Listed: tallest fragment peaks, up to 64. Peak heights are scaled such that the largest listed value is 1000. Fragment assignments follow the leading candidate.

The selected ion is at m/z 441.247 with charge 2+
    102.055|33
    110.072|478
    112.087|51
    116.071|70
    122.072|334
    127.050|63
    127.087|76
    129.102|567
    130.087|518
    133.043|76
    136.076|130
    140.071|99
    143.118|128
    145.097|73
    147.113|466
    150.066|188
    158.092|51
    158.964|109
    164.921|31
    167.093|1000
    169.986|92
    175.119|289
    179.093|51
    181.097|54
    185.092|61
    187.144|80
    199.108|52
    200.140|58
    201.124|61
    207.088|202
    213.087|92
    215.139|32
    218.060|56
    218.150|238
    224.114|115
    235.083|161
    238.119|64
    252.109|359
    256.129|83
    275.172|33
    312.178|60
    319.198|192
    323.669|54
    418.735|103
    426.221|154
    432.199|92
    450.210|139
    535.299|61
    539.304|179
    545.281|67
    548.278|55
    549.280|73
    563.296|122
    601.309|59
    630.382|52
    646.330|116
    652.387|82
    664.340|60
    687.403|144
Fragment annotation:
immonium H: 110.072
y1-H2O: 129.102
y1-NH3: 130.087
y1: 147.113
a1: 167.093
PT-H2O internal: 181.097
TI-CO internal: 187.144
PT internal: 199.108
y2-H2O: 200.140
y2-NH3: 201.124
TI internal: 215.139
y2: 218.150
a2: 224.114
GPT-H2O internal: 238.119
b2: 252.109
GPT internal: 256.129
y3: 319.198
b6-H2O++: 323.669
b4-H2O: 432.199
b4: 450.210
a5: 535.299
b5-H2O: 545.281
b5: 563.296
y6: 630.382
b6-H2O: 646.330
b6: 664.340
y7: 687.403
Ranked matches:
- [Carbamidomethyl]-HGPTITAK (prob. 0.60)
- H[Carbamidomethyl]GPTITAK (prob. 0.25)
The site of the modification is ambiguous.
From protein: Protein AMBP (Ambp, Q64240); Residues: 141-148; Precursor neutral mass: 880.479 Da

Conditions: Organism(s): Rattus norvegicus. Digestion was done with trypsin.